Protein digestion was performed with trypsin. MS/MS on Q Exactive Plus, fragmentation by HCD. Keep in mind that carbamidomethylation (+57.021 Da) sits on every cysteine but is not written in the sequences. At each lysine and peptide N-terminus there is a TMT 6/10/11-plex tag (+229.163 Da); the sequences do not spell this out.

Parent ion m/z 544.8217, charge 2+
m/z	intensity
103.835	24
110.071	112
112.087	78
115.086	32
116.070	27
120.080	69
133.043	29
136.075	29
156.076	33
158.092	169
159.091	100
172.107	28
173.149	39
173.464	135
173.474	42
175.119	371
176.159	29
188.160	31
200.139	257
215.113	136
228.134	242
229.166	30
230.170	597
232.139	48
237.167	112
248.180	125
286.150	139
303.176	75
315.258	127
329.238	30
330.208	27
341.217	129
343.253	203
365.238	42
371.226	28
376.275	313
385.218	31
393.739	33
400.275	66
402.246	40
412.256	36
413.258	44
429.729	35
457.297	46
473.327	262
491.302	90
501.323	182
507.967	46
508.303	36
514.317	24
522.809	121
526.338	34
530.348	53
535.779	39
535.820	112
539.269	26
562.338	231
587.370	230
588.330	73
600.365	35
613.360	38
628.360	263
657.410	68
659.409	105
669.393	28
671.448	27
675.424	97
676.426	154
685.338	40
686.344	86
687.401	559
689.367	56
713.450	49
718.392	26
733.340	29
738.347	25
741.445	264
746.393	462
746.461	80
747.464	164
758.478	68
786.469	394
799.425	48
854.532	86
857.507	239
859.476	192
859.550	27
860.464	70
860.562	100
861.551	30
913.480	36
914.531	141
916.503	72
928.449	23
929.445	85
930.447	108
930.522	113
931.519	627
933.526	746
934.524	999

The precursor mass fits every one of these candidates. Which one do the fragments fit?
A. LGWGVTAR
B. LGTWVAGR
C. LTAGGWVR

The answer is B.

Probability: 0.99
Peak identities: 112.09 is imm R-NH3, 158.09 is y1-NH3, 159.09 is imm W, 175.12 is y1, 215.11 is y2-NH3, 228.13 is internal VAG, 230.17 is intact tag, 232.14 is y2, 286.15 is y3-NH3, 303.18 is y3, 315.26 is a1, 343.25 is b1, 385.22 is y4-NH3, 400.28 is b2, 402.25 is y4, 473.33 is a3, 501.32 is b3, 535.82 is precursor-H2O(2+), 588.33 is y5, 659.41 is a4, 669.39 is b4-H2O, 687.40 is b4, 689.37 is y6, 746.39 is y7, 758.48 is a5, 786.47 is b5, 857.51 is b6, 914.53 is b7